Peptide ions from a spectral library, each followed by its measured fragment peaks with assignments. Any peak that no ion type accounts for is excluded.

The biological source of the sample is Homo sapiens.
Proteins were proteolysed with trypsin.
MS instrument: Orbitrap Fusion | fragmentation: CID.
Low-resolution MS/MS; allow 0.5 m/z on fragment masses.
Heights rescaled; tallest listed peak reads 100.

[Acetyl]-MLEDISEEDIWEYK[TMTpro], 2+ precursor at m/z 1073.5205
416.16 3 b3
451.34 52 y1
452.25 9 y1 isotope
531.22 14 b4
532.21 4 b4 isotope
614.44 75 y2
615.41 20 y2 isotope
644.31 30 b5
713.32 6 b6-H2O
725.46 7 y3-H2O
731.24 11 b6
732.28 5 b6 isotope
743.44 64 y3
744.47 19 y3 isotope
842.35 10 b7-H2O
860.43 4 b7
911.52 6 y4-H2O
929.55 100 y4
930.59 56 y4 isotope
989.42 16 b8
990.40 11 b8 isotope
1042.59 10 y5
1043.70 6 y5 isotope
1104.50 24 b9
1105.49 11 b9 isotope
1157.61 22 y6
1158.66 15 y6 isotope
1217.59 77 b10
1218.55 52 b10 isotope
1286.71 20 y7
1287.65 9 y7 isotope
1403.60 40 b11
1415.76 9 y8
1416.72 7 y8 isotope
1484.66 4 y9-H2O
1502.76 16 y9
1503.75 18 y9 isotope
1532.68 19 b12
1533.67 23 b12 isotope
1695.76 24 b13
1696.73 30 b13 isotope
Certainty: 99%

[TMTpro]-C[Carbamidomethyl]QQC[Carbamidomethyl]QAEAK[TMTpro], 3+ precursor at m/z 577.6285
361.86 4 y4^2+
451.35 59 y1
452.35 9 y1 isotope
465.28 3 b1
505.21 19 b5^2+
505.93 10 y6^2+
522.35 45 y2
523.34 15 y2 isotope
540.94 100 b6^2+
593.35 4 b2
605.44 72 b7^2+
640.71 49 b8^2+
651.39 22 y3
652.44 4 y3 isotope
721.44 7 b3
722.45 17 y4
723.57 4 y4 isotope
850.48 2 y5
881.49 7 b4
882.47 2 b4 isotope
1009.52 7 b5
Certainty: 99%

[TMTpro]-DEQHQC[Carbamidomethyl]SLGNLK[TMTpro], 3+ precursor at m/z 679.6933
420.21 20 b1
451.32 84 y1
452.31 12 y1 isotope
542.99 8 b6-H2O^2+
548.34 13 y7^2+
549.33 29 b2
551.89 54 b6^2+
564.39 36 y2
565.40 10 y2 isotope
595.38 43 b7^2+
612.45 9 y8^2+
651.86 41 b8^2+
661.43 13 y3-NH3
673.94 34 precursor-H2O^3+
718.42 13 y4-NH3
735.56 100 y4
736.49 37 y4 isotope
737.48 84 b10^2+
794.01 100 b11^2+
814.47 31 b4
815.45 10 b4 isotope
848.52 22 y5
935.63 21 y6
936.52 9 y6 isotope
1095.64 17 y7
1096.67 8 y7 isotope
Certainty: 99%

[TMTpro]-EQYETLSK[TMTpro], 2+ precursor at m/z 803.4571
451.27 26 y1
538.41 27 y2
562.26 21 b2
651.50 22 y3
725.37 26 b3
752.52 26 y4
794.73 100 precursor-H2O^2+
854.40 21 b4
881.64 21 y5
955.46 12 b5
1044.66 31 y6
1155.66 20 b7
1172.71 23 y7
1173.63 18 y7 isotope
Certainty: 99%